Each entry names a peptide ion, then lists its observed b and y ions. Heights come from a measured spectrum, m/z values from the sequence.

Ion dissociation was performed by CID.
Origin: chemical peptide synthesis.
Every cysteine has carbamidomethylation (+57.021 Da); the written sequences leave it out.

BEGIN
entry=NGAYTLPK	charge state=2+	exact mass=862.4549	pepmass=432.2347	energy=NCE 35
147.113 <3> "y_1"
172.072 <19> "b_2"
229.652 <1> "y_4^2"
243.109 <39> "b_3"
244.166 <41> "y_2"
311.184 <8> "y_5^2"
346.703 <1> "y_6^2"
357.250 <12> "y_3"
375.213 <6> "y_7^2"
406.172 <11> "b_4"
458.297 <28> "y_4"
507.220 <2> "b_5"
620.304 <6> "b_6"
621.361 <100> "y_5"
692.398 <23> "y_6"
717.357 <2> "b_7"
749.419 <12> "y_7"
END

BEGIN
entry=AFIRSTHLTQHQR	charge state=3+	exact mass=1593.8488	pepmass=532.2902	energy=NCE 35
152.092 <1> "y_2^2"
175.119 <11> "y_1"
219.113 <36> "b_2"
244.653 <4> "b_4^2"
284.651 <4> "y_4^2"
288.169 <3> "b_5^2"
303.178 <13> "y_2"
332.197 <4> "b_3"
335.175 <7> "y_5^2"
407.222 <29> "b_7^2"
440.236 <25> "y_3"
460.246 <100> "y_7^2"
463.764 <30> "b_8^2"
488.298 <27> "b_4"
510.770 <40> "y_8^2"
514.288 <68> "b_9^2"
554.286 <5> "y_9^2"
568.295 <18> "y_4"
575.330 <3> "b_5"
578.317 <12> "b_10^2"
632.337 <93> "y_10^2"
646.847 <6> "b_11^2"
669.343 <44> "y_5"
676.378 <12> "b_6"
688.879 <6> "y_11^2"
710.876 <19> "b_12^2"
782.427 <10> "y_6"
813.437 <23> "b_7"
919.486 <5> "y_7"
926.521 <5> "b_8"
1020.533 <1> "y_8"
1027.568 <1> "b_9"
1155.627 <1> "b_10"
END

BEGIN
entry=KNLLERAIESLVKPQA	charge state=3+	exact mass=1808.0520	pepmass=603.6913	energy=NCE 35
218.114 <1> "y_2"
222.134 <1> "y_4^2"
235.160 <1> "b_4^2"
243.145 <2> "b_2"
315.166 <20> "y_3"
328.211 <1> "y_6^2"
356.229 <1> "b_3"
377.732 <1> "b_6^2"
413.251 <2> "b_7^2"
436.248 <1> "y_8^2"
443.261 <7> "y_4"
469.793 <10> "b_8^2"
528.308 <1> "y_10^2"
534.314 <10> "b_9^2"
542.330 <13> "y_5"
577.830 <3> "b_10^2"
598.356 <1> "b_5"
606.359 <1> "y_11^2"
634.372 <9> "b_11^2"
655.414 <3> "y_6"
670.880 <7> "y_12^2"
683.906 <17> "b_12^2"
727.422 <12> "y_13^2"
742.446 <11> "y_7"
747.954 <7> "b_13^2"
754.457 <1> "b_6"
783.964 <33> "y_14^2"
796.480 <5> "b_14^2"
825.494 <3> "b_7"
840.986 <100> "y_15^2"
860.509 <5> "b_15^2"
871.488 <6> "y_8"
938.578 <2> "b_8"
984.572 <1> "y_9"
1055.609 <1> "y_10"
1067.621 <1> "b_9"
1154.653 <1> "b_10"
1211.711 <1> "y_11"
1267.737 <1> "b_11"
1340.753 <1> "y_12"
1366.805 <8> "b_12"
1453.837 <1> "y_13"
1494.900 <1> "b_13"
END

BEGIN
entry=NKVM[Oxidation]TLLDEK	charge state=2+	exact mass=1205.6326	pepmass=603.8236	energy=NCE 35
243.145 <36> "b_2"
276.155 <51> "y_2"
309.179 <1> "y_5^2"
342.214 <36> "b_3"
352.194 <2> "b_6^2"
359.703 <4> "y_6^2"
391.182 <27> "y_3"
433.220 <3> "y_7^2"
466.250 <3> "b_8^2"
482.755 <7> "y_8^2"
489.249 <16> "b_4"
504.266 <19> "y_4"
546.802 <29> "y_9^2"
590.297 <26> "b_5"
617.350 <9> "y_5"
703.381 <11> "b_6"
718.398 <39> "y_6"
816.465 <28> "b_7"
865.434 <70> "y_7"
931.492 <94> "b_8"
964.502 <100> "y_8"
1060.534 <17> "b_9"
1092.597 <2> "y_9"
END

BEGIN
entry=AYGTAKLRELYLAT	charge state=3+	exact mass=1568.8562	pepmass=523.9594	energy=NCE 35
191.103 <1> "y_2"
235.108 <2> "b_2"
292.129 <1> "b_3"
296.658 <1> "b_6^2"
304.187 <1> "y_3"
353.200 <1> "b_7^2"
393.177 <1> "b_4"
431.251 <1> "b_8^2"
464.214 <1> "b_5"
467.250 <1> "y_4"
489.785 <1> "y_8^2"
552.314 <2> "b_10^2"
553.832 <1> "y_9^2"
580.334 <1> "y_5"
589.351 <1> "y_10^2"
592.309 <1> "b_6"
633.846 <5> "b_11^2"
639.874 <1> "y_11^2"
668.385 <11> "y_12^2"
690.388 <31> "b_12^2"
705.393 <1> "b_7"
709.377 <1> "y_6"
725.906 <100> "b_13^2"
749.917 <1> "y_13^2"
861.494 <1> "b_8"
978.562 <1> "y_8"
990.537 <1> "b_9"
1103.621 <1> "b_10"
1450.805 <1> "b_13"
END

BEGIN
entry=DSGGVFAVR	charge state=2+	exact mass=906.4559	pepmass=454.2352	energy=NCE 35
175.119 <11> "y_1"
203.066 <10> "b_2"
246.650 <1> "y_4^2"
260.088 <1> "b_3"
274.187 <10> "y_2"
296.184 <1> "y_5^2"
317.109 <9> "b_4"
324.695 <1> "y_6^2"
345.224 <17> "y_3"
353.206 <3> "y_7^2"
396.722 <2> "y_8^2"
416.178 <52> "b_5"
492.293 <100> "y_4"
563.246 <8> "b_6"
591.361 <10> "y_5"
634.283 <5> "b_7"
648.383 <8> "y_6"
705.404 <29> "y_7"
733.352 <6> "b_8"
END

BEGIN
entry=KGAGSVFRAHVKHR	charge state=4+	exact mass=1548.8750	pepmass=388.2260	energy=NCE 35
129.084 <5> "b_3^2"
147.429 <1> "y_3^3"
156.593 <1> "y_2^2"
175.119 <7> "y_1"
186.124 <1> "b_2"
201.111 <1> "b_5^2"
220.640 <1> "y_3^2"
226.138 <1> "y_5^3"
249.817 <1> "y_6^3"
250.645 <1> "b_6^2"
257.161 <1> "b_3"
268.489 <1> "b_8^3"
270.174 <5> "y_4^2"
292.168 <1> "b_9^3"
301.851 <1> "y_7^3"
312.178 <6> "y_2"
314.182 <1> "b_4"
324.179 <1> "b_7^2"
350.874 <1> "y_8^3"
370.877 <4> "b_11^3"
374.222 <6> "y_6^2"
383.897 <1> "y_9^3"
401.214 <1> "b_5"
402.230 <1> "b_8^2"
413.575 <3> "b_12^3"
431.914 <2> "y_11^3"
437.748 <1> "b_9^2"
440.273 <5> "y_3"
452.273 <2> "y_7^2"
455.593 <7> "y_12^3"
459.262 <3> "b_13^3"
474.601 <100> "y_13^3"
500.283 <1> "b_6"
506.278 <6> "b_10^2"
525.807 <4> "y_8^2"
539.341 <1> "y_4"
555.812 <3> "b_11^2"
575.341 <2> "y_9^2"
618.857 <1> "y_10^2"
619.859 <1> "b_12^2"
647.351 <9> "b_7"
647.368 <9> "y_11^2"
676.400 <1> "y_5"
682.887 <1> "y_12^2"
688.389 <1> "b_13^2"
747.437 <1> "y_6"
803.452 <1> "b_8"
874.489 <1> "b_9"
END

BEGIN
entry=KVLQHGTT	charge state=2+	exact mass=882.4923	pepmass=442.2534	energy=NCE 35
221.113 <12> "y_2"
228.171 <9> "b_2"
235.160 <3> "b_4^2"
272.130 <5> "y_5^2"
278.135 <5> "y_3"
341.255 <21> "b_3"
378.206 <3> "y_7^2"
382.724 <100> "b_7^2"
415.194 <54> "y_4"
469.313 <9> "b_4"
543.252 <19> "y_5"
606.372 <40> "b_5"
656.336 <46> "y_6"
663.394 <17> "b_6"
755.405 <40> "y_7"
764.441 <6> "b_7"
END